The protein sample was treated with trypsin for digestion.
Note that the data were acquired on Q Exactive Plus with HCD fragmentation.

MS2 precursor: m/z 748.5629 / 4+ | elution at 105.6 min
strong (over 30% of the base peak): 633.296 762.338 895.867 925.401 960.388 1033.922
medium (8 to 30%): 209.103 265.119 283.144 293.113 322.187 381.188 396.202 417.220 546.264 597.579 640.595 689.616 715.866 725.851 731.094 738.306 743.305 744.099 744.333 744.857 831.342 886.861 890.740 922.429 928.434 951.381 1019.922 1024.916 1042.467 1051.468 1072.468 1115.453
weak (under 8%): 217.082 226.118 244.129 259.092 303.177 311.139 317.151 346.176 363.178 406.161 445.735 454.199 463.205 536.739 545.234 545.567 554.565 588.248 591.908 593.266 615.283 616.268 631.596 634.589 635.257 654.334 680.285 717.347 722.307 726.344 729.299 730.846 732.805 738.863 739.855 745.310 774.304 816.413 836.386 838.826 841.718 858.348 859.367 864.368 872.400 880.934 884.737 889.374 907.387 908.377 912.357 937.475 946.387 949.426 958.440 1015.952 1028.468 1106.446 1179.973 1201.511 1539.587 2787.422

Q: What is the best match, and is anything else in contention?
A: KDHPDEHKDEEDWEEFYESENQR, near certain

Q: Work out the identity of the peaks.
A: 217.082 -> int ES | 226.118 -> b2-H2O | 244.129 -> b2 | 259.092 -> int EE | 265.119 -> y4-NH3(2+) | 283.144 -> int FY-CO | 293.113 -> int YE | 303.177 -> y2 | 311.139 -> int FY | 317.151 -> y5(2+) | 363.178 -> b3-H2O | 381.188 -> b3 | 406.161 -> int EEF | 417.220 -> y3 | 454.199 -> b11(3+) | 463.205 -> y7(2+) | 536.739 -> y8(2+) | 546.264 -> y4 | 554.565 -> b13(3+) | 593.266 -> b5 | 597.579 -> b14(3+) | 615.283 -> y5-H2O | 616.268 -> b10(2+) | 633.296 -> y5 | 640.595 -> b15(3+) | 689.616 -> b16(3+) | 722.307 -> b6 | 729.299 -> b12-H2O(2+) | 738.306 -> b12(2+) | 744.333 -> y6-H2O | 745.310 -> y6-NH3 | 762.338 -> y6 | 831.342 -> b13(2+) | 859.367 -> b7 | 886.861 -> b14-H2O(2+) | 895.867 -> b14(2+) | 907.387 -> y7-H2O | 908.377 -> y7-NH3 | 925.401 -> y7 | 951.381 -> b15-H2O(2+) | 960.388 -> b15(2+) | 1024.916 -> b16-H2O(2+) | 1033.922 -> b16(2+) | 1072.468 -> y8 | 1106.446 -> b17-H2O(2+) | 1115.453 -> b17(2+) | 1179.973 -> b18(2+) | 1201.511 -> y9

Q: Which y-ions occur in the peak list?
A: y2, y3, y4, y5, y6, y7, y8 and y9.